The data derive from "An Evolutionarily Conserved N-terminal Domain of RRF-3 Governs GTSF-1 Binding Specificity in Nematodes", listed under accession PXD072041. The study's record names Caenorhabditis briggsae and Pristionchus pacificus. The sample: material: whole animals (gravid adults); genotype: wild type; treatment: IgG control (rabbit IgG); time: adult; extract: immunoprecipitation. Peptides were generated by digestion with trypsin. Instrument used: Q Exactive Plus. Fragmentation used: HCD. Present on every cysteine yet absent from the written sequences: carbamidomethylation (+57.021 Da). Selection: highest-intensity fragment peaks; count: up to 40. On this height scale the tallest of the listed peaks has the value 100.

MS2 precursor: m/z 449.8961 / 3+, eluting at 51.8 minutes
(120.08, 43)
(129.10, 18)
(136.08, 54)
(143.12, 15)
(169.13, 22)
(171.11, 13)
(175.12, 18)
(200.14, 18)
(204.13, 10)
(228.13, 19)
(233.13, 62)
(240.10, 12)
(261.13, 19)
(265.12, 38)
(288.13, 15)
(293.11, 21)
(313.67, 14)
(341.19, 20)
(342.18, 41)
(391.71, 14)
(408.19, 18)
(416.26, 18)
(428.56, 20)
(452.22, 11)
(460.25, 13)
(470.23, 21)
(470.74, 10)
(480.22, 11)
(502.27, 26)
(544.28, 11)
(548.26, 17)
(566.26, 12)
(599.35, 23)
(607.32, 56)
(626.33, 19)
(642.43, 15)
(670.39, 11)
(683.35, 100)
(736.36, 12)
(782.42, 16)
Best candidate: M[+15.9949]IFSAVGGVEHGK (secure, 99%)
Chemical formula: C59H94N16O18S; Calculated mass: 1346.6653 Da; Error: +0.9 ppm; Share of listed intensity explained: 61%; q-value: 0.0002; Protein: Ucr-1 (WBGene00111182, A0A2A6CQV5); Protein positions: 199-211; Species: Pristionchus pacificus
Identified fragments: y2 at 204.13, y3 at 341.19, y4 at 470.23, y6 at 626.33, y6++ at 313.67, y7 at 683.35, y7++ at 342.18, y8 at 782.42, y8++ at 391.71, y10++ at 470.74, y11++ at 544.28, b2 at 261.13, b3 at 408.19, b5 at 566.26, y1-H2O at 129.10, y4-H2O at 452.22, b5-CH4SO at 502.27, b5-H2O at 548.26, a2 at 233.13, precursor-CH4SO+++ at 428.56, int(AV-CO) at 143.12, int(AV) at 171.11, int(AVG) at 228.13, immonium F at 120.08